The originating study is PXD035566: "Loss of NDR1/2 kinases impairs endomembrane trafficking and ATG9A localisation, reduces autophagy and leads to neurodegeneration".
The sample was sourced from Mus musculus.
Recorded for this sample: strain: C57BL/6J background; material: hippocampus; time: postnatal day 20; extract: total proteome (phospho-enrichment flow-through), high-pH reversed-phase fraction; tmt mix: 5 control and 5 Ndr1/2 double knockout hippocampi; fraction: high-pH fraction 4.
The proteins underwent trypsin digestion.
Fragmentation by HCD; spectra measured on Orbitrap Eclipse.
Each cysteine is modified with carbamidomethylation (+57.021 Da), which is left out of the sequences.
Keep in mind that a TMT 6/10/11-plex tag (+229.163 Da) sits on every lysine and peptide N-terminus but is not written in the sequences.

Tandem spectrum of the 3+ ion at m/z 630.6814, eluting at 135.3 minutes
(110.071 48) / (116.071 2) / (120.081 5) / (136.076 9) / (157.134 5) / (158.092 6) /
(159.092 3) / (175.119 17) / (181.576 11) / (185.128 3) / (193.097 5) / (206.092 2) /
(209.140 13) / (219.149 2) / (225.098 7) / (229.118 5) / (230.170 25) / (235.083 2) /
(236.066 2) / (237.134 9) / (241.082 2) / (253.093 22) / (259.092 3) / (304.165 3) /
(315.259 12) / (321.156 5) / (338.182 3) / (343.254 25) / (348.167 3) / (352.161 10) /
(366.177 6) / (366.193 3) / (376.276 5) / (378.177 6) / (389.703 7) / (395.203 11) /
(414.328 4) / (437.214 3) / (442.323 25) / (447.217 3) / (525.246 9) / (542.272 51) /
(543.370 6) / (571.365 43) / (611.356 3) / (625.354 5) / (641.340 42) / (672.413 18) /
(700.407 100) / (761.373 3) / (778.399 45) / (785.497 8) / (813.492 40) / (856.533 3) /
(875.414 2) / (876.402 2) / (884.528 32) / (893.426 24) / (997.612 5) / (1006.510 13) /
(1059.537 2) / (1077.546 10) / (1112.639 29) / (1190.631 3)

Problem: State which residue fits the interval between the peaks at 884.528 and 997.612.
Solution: The peaks are 113.084 apart, matching leucine or isoleucine (L/I) with residue mass 113.084.

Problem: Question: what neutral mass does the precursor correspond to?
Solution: Mass (neutral) 1889.022 Da, computed as (m/z − 1.00728) × 3.

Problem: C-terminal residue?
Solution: Arginine [R].

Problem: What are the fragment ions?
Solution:
175.119 y(1)
338.182 y(2)
395.203 y(3)
542.272 y(4)
641.340 y(5)
778.399 y(6)
389.703 y(6)++
893.426 y(7)
447.217 y(7)++
1006.510 y(8)
1077.546 y(9)
1190.631 y(10)
343.254 b(1)
442.323 b(2)
571.365 b(3)
700.407 b(4)
813.492 b(5)
884.528 b(6)
997.612 b(7)
1112.639 b(8)
625.354 b(9)++
158.092 y(1)-NH3
321.156 y(2)-NH3
378.177 y(3)-NH3
525.246 y(4)-NH3
761.373 y(6)-NH3
875.414 y(7)-H2O
876.402 y(7)-NH3
1059.537 y(9)-H2O
315.259 a(1)
414.328 a(2)
543.370 a(3)
672.413 a(4)
785.497 a(5)
856.533 a(6)
157.134 int. LA-CO
185.128 int. LA
209.140 int. HV-CO
225.098 int. DH-CO
229.118 int. VE
237.134 int. HV
241.082 int. EE-H2O
253.093 int. DH
259.092 int. EE
304.165 int. VFG
352.161 int. DHV
366.177 int. LDH
437.214 int. ALDH
110.071 H immonium
120.081 F immonium
136.076 Y immonium
230.170 cleaved tag

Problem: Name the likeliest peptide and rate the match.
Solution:
1. LVEELALDHVFGYR (high)

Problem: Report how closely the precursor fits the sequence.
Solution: Using the theoretical m/z of 630.6823, one obtains an error of -1.4 ppm.

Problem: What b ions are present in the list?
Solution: b1, b2, b3, b4, b5, b6, b7, b8 and b9.